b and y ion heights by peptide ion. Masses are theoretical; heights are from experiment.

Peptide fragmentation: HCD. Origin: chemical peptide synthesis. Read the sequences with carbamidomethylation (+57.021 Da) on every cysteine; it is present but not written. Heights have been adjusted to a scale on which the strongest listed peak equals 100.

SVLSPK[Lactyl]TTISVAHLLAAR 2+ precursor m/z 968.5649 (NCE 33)
175.119 13 y1+
187.108 56 b2+
246.156 6 y2+
300.192 27 b3+
317.193 16 y3+
387.224 12 b4+
430.277 14 y4+
484.277 3 b5+
525.825 2 y10++
543.361 13 y5+
576.348 1 y11++
626.872 3 y12++
680.420 24 y6+
726.930 9 y13++
751.457 39 y7+
775.457 69 y14++
810.472 3 b15++
818.973 19 y15++
850.526 19 y8+
875.515 3 y16++
886.488 2 b8+
937.558 87 y9+
1050.642 34 y10+
1151.690 61 y11+
1252.737 78 y12+
1452.853 17 y13+
1506.853 2 b14+
1549.906 100 y14+
1619.937 2 b15+
1636.938 18 y15+
1750.022 2 y16+

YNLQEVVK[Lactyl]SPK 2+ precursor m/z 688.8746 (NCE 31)
147.113 8 y1+
244.166 25 y2+
278.114 100 b2+
315.695 1 y5++
331.198 38 y3+
391.198 26 b3+
493.779 2 y8++
519.256 3 b4+
531.314 28 y4+
550.322 5 y9++
607.343 1 y10++
630.382 35 y5+
648.299 4 b5+
729.451 29 y6+
747.367 3 b6+
846.436 1 b7+
858.493 49 y7+
986.552 34 y8+
1046.552 1 b8+
1099.636 30 y9+
1133.584 1 b9+
1213.679 5 y10+

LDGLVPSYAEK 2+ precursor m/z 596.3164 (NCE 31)
147.113 15 y1+
229.118 25 b2+
276.155 8 y2+
286.140 70 b3+
347.193 7 y3+
347.674 6 y6++
397.208 5 y7++
399.224 18 b4+
498.292 5 b5+
510.256 3 y4+
597.288 21 y5+
694.341 100 y6+
793.409 35 y7+
845.440 1 b8+
906.493 1 y8+
963.515 20 y9+
1045.520 2 b10+
1078.542 11 y10+

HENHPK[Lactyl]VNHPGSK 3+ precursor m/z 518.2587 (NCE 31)
147.113 17 y1+
234.145 23 y2+
259.609 14 b4++
267.109 26 b2+
291.166 8 y3+
308.135 2 b5++
381.152 35 b3+
388.219 100 y4+
408.193 7 b6++
469.756 8 y8++
514.749 6 b8++
583.279 20 b9++
586.812 11 y10++
639.321 9 y6+
708.355 5 y12++
738.389 5 y7+
815.379 7 b6+
914.448 5 b7+
938.505 8 y8+
1028.491 9 b8+
1035.558 2 y9+

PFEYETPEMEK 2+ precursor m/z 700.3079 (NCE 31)
147.113 60 y1+
245.128 100 b2+
276.155 11 y2+
317.149 1 y5++
374.171 62 b3+
407.196 31 y3+
537.234 11 b4+
633.291 100 y5+
651.782 2 y10++
666.277 8 b5+
734.339 41 y6+
767.325 13 b6+
863.382 23 y7+
864.377 10 b7+
993.420 6 b8+
1026.445 74 y8+
1124.460 1 b9+
1155.487 56 y9+
1253.503 1 b10+
1302.556 33 y10+

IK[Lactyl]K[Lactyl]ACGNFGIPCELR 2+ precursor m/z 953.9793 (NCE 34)
175.119 56 y1+
288.203 44 y2+
314.207 100 b2+
514.324 69 b3+
585.361 12 b4+
844.435 10 y7+
1162.567 19 y10+

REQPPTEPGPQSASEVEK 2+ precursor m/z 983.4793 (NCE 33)
147.113 15 y1+
276.155 20 y2+
286.151 8 b2+
375.224 17 y3+
414.210 47 b3+
504.266 7 y4+
511.262 6 b4+
545.270 1 b10++
591.298 14 y5+
609.299 4 b11++
652.815 6 b12++
662.336 7 y6+
679.825 5 y13++
688.334 4 b13++
709.363 13 b6+
731.850 4 b14++
749.368 9 y7+
776.878 2 y15++
796.371 3 b15++
838.405 100 b7+
845.905 3 b16++
935.458 3 b8+
974.479 20 y9+
992.480 21 b9+
1031.500 5 y10+
1089.532 1 b10+
1128.553 36 y11+
1217.591 12 b11+
1257.596 1 y12+
1304.623 6 b12+
1358.643 2 y13+
1375.660 8 b13+
1455.696 2 y14+
1462.692 5 b14+
1552.749 11 y15+
1591.735 18 b15+
1690.803 7 b16+
1819.846 4 b17+

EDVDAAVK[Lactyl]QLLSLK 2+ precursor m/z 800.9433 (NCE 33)
147.113 31 y1+
245.077 77 b2+
260.197 15 y2+
344.145 9 b3+
347.229 70 y3+
451.289 2 y7++
459.172 11 b4+
460.313 39 y4+
500.824 4 y8++
530.209 9 b5+
573.397 32 y5+
601.246 20 b6+
700.315 6 b7+
701.456 37 y6+
900.431 4 b8+
901.572 100 y7+
1000.640 77 y8+
1028.490 3 b9+
1071.677 76 y9+
1141.573 3 b10+
1142.714 40 y10+
1257.741 51 y11+
1356.810 8 y12+

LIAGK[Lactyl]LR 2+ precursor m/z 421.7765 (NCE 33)
175.119 12 y1+
227.175 12 b2+
273.174 1 y4++
288.203 3 y2+
308.692 1 y5++
488.319 1 y3+
545.341 14 y4+
616.378 100 y5+
729.462 17 y6+

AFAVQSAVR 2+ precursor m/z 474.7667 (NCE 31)
175.119 42 y1+
219.113 79 b2+
274.187 2 y2+
280.661 3 y5++
290.150 49 b3+
330.195 9 y6++
345.224 8 y3+
365.714 1 y7++
389.218 3 b4+
432.257 30 y4+
517.277 1 b5+
560.315 70 y5+
604.309 2 b6+
659.383 42 y6+
730.421 100 y7+
877.489 3 y8+

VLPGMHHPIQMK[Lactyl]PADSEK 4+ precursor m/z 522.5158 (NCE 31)
147.113 10 y1+
182.097 1 y3++
213.160 24 b2+
275.129 2 y5++
323.656 19 y6++
363.187 16 y3+
386.700 1 b7++
423.714 1 y7++
478.214 15 y4+
489.234 3 y8++
498.274 2 b5+
549.251 6 y5+
553.263 4 y9++
555.797 3 b10++
593.284 3 y15+++
625.634 8 y16+++
646.304 100 y6+
658.332 5 y11++
721.376 1 b12++
772.392 3 b7+
846.420 3 y7+
860.911 1 y14++
889.422 3 y15++
977.461 4 y8+
982.529 1 b9+
1105.519 1 y9+
1110.588 1 b10+